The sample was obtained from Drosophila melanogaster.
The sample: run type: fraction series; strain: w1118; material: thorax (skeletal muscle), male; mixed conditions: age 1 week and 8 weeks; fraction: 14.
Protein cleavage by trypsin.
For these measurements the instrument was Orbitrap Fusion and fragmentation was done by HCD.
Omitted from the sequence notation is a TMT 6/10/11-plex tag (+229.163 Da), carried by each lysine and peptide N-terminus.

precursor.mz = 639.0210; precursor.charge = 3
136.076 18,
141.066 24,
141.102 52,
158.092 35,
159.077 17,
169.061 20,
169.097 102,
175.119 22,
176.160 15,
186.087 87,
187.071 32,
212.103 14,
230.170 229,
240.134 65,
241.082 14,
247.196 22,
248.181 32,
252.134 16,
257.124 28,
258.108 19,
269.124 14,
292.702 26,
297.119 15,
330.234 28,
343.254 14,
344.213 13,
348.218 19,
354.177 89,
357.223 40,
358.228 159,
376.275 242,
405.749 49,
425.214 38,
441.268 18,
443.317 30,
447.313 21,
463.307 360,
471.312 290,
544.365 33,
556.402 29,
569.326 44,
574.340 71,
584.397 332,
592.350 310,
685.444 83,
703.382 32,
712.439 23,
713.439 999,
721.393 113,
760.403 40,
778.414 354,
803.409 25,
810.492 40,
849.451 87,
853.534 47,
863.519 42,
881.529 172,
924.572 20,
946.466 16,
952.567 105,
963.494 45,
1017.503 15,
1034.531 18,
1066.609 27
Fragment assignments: 376.275 (y1 +K) | 463.307 (y2 +S) | 592.350 (y3 +E) | 721.393 (y4 +E) | 778.414 (y5 +G) | 849.451 (y6 +A) | 963.494 (y7 +N) | 1034.531 (y8 +A) | 358.228 (b1 +Q) | 471.312 (b2 +L) | 584.397 (b3 +L) | 713.439 (b4 +E) | 810.492 (b5 +P) | 881.529 (b6 +A) | 952.567 (b7 +A) | 1066.609 (b8 +N) | 574.340 (y3-H2O) | 703.382 (y4-H2O) | 760.403 (y5-H2O) | 946.466 (y7-NH3) | 1017.503 (y8-NH3) | 863.519 (b6-H2O) | 330.234 (a1) | 443.317 (a2) | 556.402 (a3) | 685.444 (a4) | 853.534 (a6) | 924.572 (a7) | 141.102 (internal PA-CO) | 158.092 (internal AN-CO) | 159.077 (internal GE-CO) | 169.061 (internal GE-H2O) | 169.097 (internal PA) | 186.087 (internal AN) | 187.071 (internal GE) | 240.134 (internal PAA) | 257.124 (internal AAN) | 258.108 (internal AGE) | 354.177 (internal PAAN) | 425.214 (internal PAANA) | 230.170 (cleaved tag)
What it could be:
1. QLLEPAANAGEESK	very strong
Calculated mass: 1914.0464 Da | Share of listed intensity explained: 90% | Bond coverage: 13 of 13 | Organism: Drosophila melanogaster | Precursor neutral mass: 1914.041 Da